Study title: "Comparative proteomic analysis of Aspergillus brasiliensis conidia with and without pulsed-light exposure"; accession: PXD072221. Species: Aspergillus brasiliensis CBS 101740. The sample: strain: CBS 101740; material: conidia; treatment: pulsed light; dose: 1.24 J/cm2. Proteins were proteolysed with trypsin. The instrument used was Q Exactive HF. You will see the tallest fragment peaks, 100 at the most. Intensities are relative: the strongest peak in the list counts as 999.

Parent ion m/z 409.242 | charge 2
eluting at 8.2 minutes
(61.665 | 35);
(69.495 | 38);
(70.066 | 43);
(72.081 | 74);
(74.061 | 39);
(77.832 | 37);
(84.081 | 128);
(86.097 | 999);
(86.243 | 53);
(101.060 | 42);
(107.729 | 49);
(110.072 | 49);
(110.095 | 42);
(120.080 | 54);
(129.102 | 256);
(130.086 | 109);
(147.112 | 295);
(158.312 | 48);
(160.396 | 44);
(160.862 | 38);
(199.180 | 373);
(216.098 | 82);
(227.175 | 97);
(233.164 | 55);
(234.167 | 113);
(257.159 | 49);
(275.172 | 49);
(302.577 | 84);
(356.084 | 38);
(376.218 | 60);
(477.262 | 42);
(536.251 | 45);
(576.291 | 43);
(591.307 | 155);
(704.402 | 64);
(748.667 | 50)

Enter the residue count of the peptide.
7 amino acid residues.

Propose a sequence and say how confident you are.
  LLNTTQK 99%

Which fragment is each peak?
74.061 is imm. T | 84.081 is imm. K-NH3 | 86.097 is imm. L/I | 129.102 is y1-H2O+ | 130.086 is y1-NH3+ | 147.112 is y1+ | 199.180 is a2+ | 216.098 is int(NT) | 227.175 is b2+ | 257.159 is y2-H2O+ | 275.172 is y2+ | 376.218 is y3+ | 477.262 is y4+ | 591.307 is y5+

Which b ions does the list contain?
b2.

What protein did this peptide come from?
CS domain-containing protein (ASPBRDRAFT_231888, A0A1L9V0C6), residues 103 to 109.

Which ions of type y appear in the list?
y1, y2, y3, y4 and y5.

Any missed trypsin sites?
No.